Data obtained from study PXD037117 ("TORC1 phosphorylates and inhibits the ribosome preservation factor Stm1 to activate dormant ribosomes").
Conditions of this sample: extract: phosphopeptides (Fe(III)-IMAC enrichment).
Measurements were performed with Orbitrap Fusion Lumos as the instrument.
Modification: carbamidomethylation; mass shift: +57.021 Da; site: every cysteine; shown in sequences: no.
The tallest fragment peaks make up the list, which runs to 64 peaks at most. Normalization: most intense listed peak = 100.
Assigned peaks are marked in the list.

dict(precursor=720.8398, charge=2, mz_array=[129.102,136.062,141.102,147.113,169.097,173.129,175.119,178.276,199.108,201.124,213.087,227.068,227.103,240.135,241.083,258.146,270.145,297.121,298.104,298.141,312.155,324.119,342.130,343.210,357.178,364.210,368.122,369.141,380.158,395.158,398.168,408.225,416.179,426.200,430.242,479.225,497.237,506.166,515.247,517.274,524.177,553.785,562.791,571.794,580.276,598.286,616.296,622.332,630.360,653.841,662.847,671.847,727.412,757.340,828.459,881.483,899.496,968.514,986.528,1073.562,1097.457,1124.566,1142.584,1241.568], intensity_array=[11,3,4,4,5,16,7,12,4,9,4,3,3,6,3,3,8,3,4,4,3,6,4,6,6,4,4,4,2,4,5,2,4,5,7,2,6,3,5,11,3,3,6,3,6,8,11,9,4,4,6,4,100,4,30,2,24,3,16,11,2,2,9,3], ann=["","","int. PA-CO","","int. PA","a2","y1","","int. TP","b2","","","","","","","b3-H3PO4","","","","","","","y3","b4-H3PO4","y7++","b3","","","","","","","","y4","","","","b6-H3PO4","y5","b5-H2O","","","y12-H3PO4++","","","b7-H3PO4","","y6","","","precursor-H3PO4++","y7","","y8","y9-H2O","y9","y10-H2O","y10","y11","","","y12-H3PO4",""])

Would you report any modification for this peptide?
Yes. To be listed: phosphorylation on S3.

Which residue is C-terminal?
Arginine (R)

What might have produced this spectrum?
- SLS[+79.9663]SSATPLSSPAR: very strong, 98%

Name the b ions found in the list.
b2 and b3.

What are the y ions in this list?
y1, y3, y4, y5, y6, y7, y8, y9, y10 and y11.

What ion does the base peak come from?
The m/z 727.412 peak is y7, meaning the last 7 residues (PLSSPAR), charge 1+.